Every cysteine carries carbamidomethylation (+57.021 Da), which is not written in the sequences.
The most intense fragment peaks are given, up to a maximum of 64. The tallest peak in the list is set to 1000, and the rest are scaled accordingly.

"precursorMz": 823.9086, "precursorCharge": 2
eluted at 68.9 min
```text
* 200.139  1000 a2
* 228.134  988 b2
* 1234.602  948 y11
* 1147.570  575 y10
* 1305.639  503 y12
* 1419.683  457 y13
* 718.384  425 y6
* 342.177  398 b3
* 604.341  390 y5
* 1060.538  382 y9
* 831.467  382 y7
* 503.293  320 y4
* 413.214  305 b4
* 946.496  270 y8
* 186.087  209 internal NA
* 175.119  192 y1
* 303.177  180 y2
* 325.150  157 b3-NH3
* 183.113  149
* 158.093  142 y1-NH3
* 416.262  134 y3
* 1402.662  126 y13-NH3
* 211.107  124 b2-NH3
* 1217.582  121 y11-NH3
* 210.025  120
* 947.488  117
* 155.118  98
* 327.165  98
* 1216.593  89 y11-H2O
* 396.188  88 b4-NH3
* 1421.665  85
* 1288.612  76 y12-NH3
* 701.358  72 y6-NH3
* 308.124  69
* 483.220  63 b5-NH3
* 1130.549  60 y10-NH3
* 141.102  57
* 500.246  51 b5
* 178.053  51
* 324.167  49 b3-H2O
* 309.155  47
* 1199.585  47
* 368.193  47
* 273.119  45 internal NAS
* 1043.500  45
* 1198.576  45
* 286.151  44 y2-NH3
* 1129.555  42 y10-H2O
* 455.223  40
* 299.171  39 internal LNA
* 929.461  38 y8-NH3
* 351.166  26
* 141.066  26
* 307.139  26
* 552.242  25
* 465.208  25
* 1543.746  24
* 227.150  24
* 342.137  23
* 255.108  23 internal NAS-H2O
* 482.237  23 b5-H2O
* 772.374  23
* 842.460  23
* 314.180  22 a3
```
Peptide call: NLNASSNDLNTSLQR (99%)
Molecular formula: C65H111N23O27; Mass error: +0.4 ppm; Explained intensity: 88%; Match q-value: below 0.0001; Species: Pseudomonas aeruginosa; Observed mass: 1645.803 Da

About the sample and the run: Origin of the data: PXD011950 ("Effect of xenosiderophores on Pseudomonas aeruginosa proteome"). The sample originates from Pseudomonas aeruginosa PAO1. Sample details: strain: PAO1; material: cell lysate; medium: iron-starvation medium. The digesting enzyme was trypsin. The mass spectrometer used for acquisition was Q Exactive.